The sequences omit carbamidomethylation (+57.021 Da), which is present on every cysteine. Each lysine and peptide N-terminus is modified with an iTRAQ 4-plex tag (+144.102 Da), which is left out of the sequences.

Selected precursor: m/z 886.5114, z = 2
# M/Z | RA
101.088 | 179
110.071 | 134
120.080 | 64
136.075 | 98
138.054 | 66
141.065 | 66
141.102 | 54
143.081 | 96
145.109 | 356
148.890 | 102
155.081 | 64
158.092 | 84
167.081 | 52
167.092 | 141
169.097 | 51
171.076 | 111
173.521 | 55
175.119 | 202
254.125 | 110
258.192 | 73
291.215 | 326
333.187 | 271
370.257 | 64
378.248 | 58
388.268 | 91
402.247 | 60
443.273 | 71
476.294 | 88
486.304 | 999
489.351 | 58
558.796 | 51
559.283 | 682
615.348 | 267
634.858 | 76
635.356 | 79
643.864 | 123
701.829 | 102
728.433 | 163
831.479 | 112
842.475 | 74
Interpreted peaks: 145.109 [cleaved tag]; 158.092 [y1-NH3]; 175.119 [y1]; 258.192 [b1]; 333.187 [y3]; 370.257 [int KP]; 486.304 [b3]; 559.283 [y5]; 615.348 [b4]; 634.858 [y10-H2O++]; 635.356 [y10-NH3++]; 643.864 [y10++]; 728.433 [b5]; 831.479 [y6]; 842.475 [b6]
Matches:
1) IIDELNVKPEGTR (very high)
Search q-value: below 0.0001 | Source protein: Collagen alpha-3(VI) chain (COL6A3, P12111) | Residues: 862-874 | Protein's organism: Homo sapiens | Neutral mass: 1771.008 Da

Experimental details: Sample source (organism): Homo sapiens. Pooled tissue disrupted in liquid nitrogen, lysed in 0.5% SDS/100 mM TEAB, BCA assay; serum pooled and depleted with MARS-14 column; iTRAQ labelling; LC-MS/MS on LTQ Orbitrap. Recorded for this sample: material: brain vessel tissue; groups in itraq mix: control and three intracranial aneurysm subgroups (pooled). Protease for the digest: trypsin. The mass spectrometer used was LTQ Orbitrap, with HCD as the fragmentation method.